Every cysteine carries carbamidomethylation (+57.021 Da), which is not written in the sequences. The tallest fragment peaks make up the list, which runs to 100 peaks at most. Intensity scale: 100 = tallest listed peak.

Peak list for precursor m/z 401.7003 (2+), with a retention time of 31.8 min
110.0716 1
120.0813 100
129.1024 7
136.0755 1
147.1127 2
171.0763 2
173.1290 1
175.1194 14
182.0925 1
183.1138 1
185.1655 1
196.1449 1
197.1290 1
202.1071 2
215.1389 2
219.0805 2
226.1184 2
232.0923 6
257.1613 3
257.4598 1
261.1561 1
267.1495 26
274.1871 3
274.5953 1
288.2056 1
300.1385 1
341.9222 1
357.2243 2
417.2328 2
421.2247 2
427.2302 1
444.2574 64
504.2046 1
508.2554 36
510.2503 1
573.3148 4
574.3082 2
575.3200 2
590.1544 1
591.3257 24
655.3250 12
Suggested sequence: FFSM(ox)VR
Posterior probability: 99%
Monoisotopic mass: 801.3843 Da; Intensity explained: 83%; Cleavages seen: 5 of 5; Residues the ladder does not order: none
Fragment ions: 175.12 (y1), 274.19 (y2), 421.22 (y3), 508.26 (y4), 655.33 (y5), 257.16 (y2-NH3), 357.22 (y3-CH4SO), 444.26 (y4-CH4SO), 591.33 (y5-CH4SO), 267.15 (a2), 120.08 (immonium F)

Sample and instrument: Species sampled: Homo sapiens. Cleavage enzyme: trypsin. Method used for fragmentation: HCD.